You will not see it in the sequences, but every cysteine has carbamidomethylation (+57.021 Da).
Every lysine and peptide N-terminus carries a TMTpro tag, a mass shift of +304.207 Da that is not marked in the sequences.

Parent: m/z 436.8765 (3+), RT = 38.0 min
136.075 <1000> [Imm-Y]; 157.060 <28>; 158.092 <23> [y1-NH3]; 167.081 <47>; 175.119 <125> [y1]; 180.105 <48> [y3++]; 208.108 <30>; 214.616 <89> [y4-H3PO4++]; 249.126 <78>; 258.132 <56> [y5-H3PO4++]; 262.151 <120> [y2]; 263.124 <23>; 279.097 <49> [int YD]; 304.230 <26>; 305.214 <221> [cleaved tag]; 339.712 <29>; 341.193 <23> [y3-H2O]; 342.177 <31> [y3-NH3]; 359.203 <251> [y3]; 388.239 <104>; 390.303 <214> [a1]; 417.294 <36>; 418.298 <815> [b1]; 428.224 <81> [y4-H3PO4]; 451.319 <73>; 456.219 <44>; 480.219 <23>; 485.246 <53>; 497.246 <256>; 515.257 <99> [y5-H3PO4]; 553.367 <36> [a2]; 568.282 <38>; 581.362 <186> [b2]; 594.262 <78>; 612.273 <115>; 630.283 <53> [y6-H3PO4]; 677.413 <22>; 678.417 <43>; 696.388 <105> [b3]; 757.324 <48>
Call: LYDSS[Phospho]PSR
How sure: 98%
Next best: none
Molecular formula: C47[13C]7H87N12[15N]2O21P; Precursor mass error: -0.5 ppm; Explained intensity: 75%; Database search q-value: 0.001; Protein: Probable ribonuclease ZC3H12C (ZC3H12C, Q9C0D7); Residues: 756-763; Protein's organism: Homo sapiens; Observed mass: 1307.608 Da

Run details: Sample from Homo sapiens. Experimental condition: run type: fraction series; extract: Fe-NTA phosphopeptide enrichment; fraction: 4. Cleavage enzyme: trypsin. For these measurements the instrument was Orbitrap Ascend and fragmentation was done by HCD.